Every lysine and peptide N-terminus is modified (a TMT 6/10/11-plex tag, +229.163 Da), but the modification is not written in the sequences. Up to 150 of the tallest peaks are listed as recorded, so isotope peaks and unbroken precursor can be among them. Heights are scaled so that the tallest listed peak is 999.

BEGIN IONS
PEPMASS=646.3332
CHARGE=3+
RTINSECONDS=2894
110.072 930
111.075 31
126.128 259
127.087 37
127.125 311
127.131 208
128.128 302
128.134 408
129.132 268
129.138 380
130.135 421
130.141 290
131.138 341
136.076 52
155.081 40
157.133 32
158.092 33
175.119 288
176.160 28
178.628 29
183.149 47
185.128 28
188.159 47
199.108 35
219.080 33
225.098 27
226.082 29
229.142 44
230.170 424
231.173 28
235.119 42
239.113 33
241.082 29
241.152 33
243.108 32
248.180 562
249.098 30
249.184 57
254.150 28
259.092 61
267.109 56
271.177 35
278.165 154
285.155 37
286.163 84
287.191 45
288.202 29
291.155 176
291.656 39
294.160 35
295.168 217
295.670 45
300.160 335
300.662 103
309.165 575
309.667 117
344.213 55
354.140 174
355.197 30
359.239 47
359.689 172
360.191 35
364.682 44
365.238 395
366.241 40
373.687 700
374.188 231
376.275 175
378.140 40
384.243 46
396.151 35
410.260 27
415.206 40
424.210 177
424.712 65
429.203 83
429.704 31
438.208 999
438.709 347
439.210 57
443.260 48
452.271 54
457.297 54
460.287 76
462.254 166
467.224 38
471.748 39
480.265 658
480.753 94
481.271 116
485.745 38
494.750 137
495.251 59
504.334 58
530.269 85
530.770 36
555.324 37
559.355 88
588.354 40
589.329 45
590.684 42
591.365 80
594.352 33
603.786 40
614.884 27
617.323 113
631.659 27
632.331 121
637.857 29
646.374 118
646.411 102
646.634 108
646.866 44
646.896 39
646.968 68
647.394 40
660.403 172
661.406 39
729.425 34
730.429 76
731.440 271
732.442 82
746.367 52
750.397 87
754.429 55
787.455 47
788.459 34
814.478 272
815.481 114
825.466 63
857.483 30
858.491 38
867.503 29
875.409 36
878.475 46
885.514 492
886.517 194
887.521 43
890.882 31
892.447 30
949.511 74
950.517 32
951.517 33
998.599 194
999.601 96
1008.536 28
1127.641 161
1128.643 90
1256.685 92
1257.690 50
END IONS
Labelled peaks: Imm-H at 110.072, Imm-H iso1 at 111.075, tag reporter at 126.128, tag reporter at 127.125, tag reporter at 127.131, tag reporter at 128.128, tag reporter at 128.134, tag reporter at 129.132, tag reporter at 129.138, tag reporter at 130.135, tag reporter at 130.141, tag reporter at 131.138, Imm-Y at 136.076, internal-IA-CO at 157.133, y1-NH3 at 158.092, y1 at 175.119, internal-IA at 185.128, internal-AM(+15.99) at 219.080, internal-SH at 225.098, tag ion at 230.170, tag ion iso1 at 231.173, internal-HE-CO at 239.113, internal-EE-H2O at 241.082, internal-HE-H2O at 249.098, internal-EE at 259.092, internal-HE at 267.109, y2-NH3 at 271.177, y2 at 288.202, b3-H2O^2 at 300.160, b3-H2O^2 iso1 at 300.662, b3^2 at 309.165, b3^2 iso1 at 309.667, internal-SHE at 354.140, y3 at 359.239, b4-H2O^2 at 364.682, a1 at 365.238, a1 iso1 at 366.241, b4^2 at 373.687, b4^2 iso1 at 374.188, internal-HEE-H2O at 378.140, internal-HEE at 396.151, b5-H2O^2 at 429.203, b5-H2O^2 iso1 at 429.704, b5^2 at 438.208, b5^2 iso1 at 438.709, b5^2 iso2 at 439.210, y4-NH3 at 443.260, a2 at 452.271, y4 at 460.287, b2-H2O at 462.254, b2 at 480.265, b2 iso1 at 481.271, b6-H2O^2 at 485.745, b6^2 at 494.750, b6^2 iso1 at 495.251, b7^2 at 530.269, b7^2 iso1 at 530.770, y5 at 559.355, a3 at 589.329, b8^2 at 603.786, b3 at 617.323, y6 at 660.403, y6 iso1 at 661.406, y7 at 731.440, y7 iso1 at 732.442, b4 at 746.367, y8-CH4SO at 814.478, y8-CH4SO iso1 at 815.481, b5 at 875.409, y8 at 878.475, y9-CH4SO at 885.514, y9-CH4SO iso1 at 886.517, y9-CH4SO iso2 at 887.521, y9 at 949.511, y9 iso1 at 950.517, y9 iso2 at 951.517, y10-CH4SO at 998.599, y10-CH4SO iso1 at 999.601, y11-CH4SO at 1127.641, y11-CH4SO iso1 at 1128.643, y12-CH4SO at 1256.685, y12-CH4SO iso1 at 1257.690
Proposed peptide: YSHEEIAM(+15.99)ATVTALR (0.99)
PTMs: oxidation on M8
Formula: C81[13C]4H138N21[15N]O27S
Theoretical neutral mass: 1935.9927 Da
Precursor error: -7.7 ppm
Matched intensity: 76%
Bond coverage: 13 of 14
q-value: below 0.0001

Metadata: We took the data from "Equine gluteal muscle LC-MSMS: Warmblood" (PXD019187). The origin of the sample is Equus caballus. Peptides were produced with trypsin as the protease. The spectra were recorded on Q Exactive HF.